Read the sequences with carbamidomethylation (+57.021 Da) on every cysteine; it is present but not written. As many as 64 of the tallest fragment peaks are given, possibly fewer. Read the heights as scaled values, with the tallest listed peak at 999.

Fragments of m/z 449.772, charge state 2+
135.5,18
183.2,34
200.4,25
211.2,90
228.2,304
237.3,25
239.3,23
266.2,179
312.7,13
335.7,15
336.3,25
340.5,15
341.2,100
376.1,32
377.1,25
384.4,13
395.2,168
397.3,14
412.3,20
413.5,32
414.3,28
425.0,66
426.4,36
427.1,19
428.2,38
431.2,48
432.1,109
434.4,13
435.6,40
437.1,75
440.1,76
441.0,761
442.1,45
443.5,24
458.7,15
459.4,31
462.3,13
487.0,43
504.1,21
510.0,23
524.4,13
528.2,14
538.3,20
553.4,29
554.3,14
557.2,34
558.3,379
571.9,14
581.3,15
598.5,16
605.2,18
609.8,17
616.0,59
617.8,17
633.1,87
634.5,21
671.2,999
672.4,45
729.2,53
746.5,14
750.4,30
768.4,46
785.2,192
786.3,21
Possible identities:
1. LNLYELK(+6.02)	almost certain, 99%
Explained intensity: 70%
Backbone bonds with an ion: 5 of 6
Organism: Mus musculus
Observed mass: 897.529 Da
Labelled peaks: 671.2 = y5, 441.0 = parent-H2O++, 558.3 = y4, 228.2 = b2, 785.2 = y6, 266.2 = y2, 395.2 = y3, 341.2 = b3, 211.2 = b2-NH3, 633.1 = b5, 768.4 = y6-NH3, 672.4 = y5 M+1, 786.3 = y6 M+1, 504.1 = b4

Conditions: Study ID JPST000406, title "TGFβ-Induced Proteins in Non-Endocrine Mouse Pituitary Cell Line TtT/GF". The sample material stems from Mus musculus. Sample details: strain: TtT/GF; material: cultured cells; silac mix: vehicle (light) and SB431542 TGFβ receptor I inhibitor (heavy); fraction: fraction 12. Enzymatic digestion was performed using trypsin. Mass spectrometer: LTQ Orbitrap. The fragment scans are low resolution (about ±0.5 m/z).